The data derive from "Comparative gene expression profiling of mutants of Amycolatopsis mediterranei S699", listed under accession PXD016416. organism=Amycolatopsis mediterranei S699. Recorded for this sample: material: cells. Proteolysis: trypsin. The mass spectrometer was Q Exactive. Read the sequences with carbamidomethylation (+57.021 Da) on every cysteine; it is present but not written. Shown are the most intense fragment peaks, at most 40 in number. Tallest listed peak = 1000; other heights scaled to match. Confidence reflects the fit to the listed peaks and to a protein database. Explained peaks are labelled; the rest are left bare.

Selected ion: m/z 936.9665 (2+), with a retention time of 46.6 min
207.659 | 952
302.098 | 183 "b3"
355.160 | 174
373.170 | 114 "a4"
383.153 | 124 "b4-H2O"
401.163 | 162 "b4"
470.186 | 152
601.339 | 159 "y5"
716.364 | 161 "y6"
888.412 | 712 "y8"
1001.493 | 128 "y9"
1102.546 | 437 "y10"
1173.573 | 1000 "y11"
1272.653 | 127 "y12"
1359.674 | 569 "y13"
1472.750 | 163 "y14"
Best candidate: EDGVLSVATLGDDGQLQR (confident)
Mods: none
Chemical formula: C77H129N23O31
Mass error: -2.2 ppm
Explained intensity: 76%
Bond coverage: 10 of 17
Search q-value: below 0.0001
Protein match: Galactokinase (RAM_12285, A0A9R0NUN5)
Position in protein: 60-77
Taxon: Amycolatopsis mediterranei
Precursor neutral mass: 1871.918 Da